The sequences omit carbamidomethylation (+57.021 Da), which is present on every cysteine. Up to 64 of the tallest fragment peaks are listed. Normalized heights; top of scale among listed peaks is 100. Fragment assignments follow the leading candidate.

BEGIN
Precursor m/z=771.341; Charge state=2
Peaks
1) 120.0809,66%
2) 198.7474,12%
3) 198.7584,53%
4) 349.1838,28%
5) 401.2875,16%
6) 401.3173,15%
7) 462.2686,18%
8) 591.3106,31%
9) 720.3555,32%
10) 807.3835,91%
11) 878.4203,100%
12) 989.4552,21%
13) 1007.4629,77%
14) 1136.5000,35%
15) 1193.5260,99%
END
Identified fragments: 349.18 y3, 462.27 y4, 591.31 y5, 720.36 y6, 807.38 y7, 878.42 y8, 1007.46 y9, 1136.50 y10, 1193.53 y11, 989.46 y9-H2O, 120.08 immonium F
Best match: GGSFGEEASEEISSR [0.99]
Calculated monoisotopic mass: 1540.6641 Da
Backbone bonds with an ion: 9 of 14
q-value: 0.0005
Source protein: Seminal vesicle secretory protein 4 (Svs4, P02783)
Residues: 64-78
Organism: Rattus norvegicus
Peptide ends: one end was not made by the enzyme

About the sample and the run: The sample was obtained from Rattus norvegicus. Recorded for this sample: method: nanoLC-MS/MS, data-dependent acquisition, label-free. Digestion of the proteins employed trypsin.